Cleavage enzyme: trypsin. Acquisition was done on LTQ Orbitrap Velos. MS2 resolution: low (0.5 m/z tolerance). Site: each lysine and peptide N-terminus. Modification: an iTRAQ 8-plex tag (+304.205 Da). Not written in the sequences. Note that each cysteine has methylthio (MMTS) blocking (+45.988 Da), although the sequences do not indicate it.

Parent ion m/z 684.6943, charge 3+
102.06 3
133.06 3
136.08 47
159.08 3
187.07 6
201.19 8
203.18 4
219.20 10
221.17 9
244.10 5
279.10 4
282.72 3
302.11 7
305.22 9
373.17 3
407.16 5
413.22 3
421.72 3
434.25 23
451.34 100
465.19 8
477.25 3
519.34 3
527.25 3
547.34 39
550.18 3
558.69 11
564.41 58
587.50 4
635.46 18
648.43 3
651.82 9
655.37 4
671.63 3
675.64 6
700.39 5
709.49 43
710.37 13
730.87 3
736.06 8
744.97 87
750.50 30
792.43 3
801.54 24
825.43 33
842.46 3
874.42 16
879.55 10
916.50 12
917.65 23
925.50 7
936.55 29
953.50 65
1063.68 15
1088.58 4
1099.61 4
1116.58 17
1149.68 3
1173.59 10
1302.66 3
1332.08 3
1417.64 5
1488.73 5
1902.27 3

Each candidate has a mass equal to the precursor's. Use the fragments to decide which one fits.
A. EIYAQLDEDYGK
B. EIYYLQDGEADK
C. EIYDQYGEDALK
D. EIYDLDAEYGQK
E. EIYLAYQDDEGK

C = EIYDQYGEDALK. Number of matched b and y ions: 5 for A, 5 for B, 20 for C, 7 for D and 5 for E.

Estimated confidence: 99%
Peak labels: y1+ (451.34), b10++ (744.97), b5+ (953.50), y2+ (564.41), immonium Y (136.08), b9++ (709.49), b2+ (547.34), b4+ (825.43), y4+ (750.50), y6+ (936.55), b11++ (801.54), b1+ (434.25), y3+ (635.46), b6+ (1116.58), b6++ (558.69), y5+ (879.55), b7+ (1173.59), b8++ (651.82), b10-H2O++ (736.06), a5+ (925.50), b9+ (1417.64), b10+ (1488.73), b9-H2O++ (700.39), y7+ (1099.61), b7++ (587.50), b8+ (1302.66), b4++ (413.22), y2++ (282.72), a2+ (519.34), b5++ (477.25), b11-H2O++ (792.43)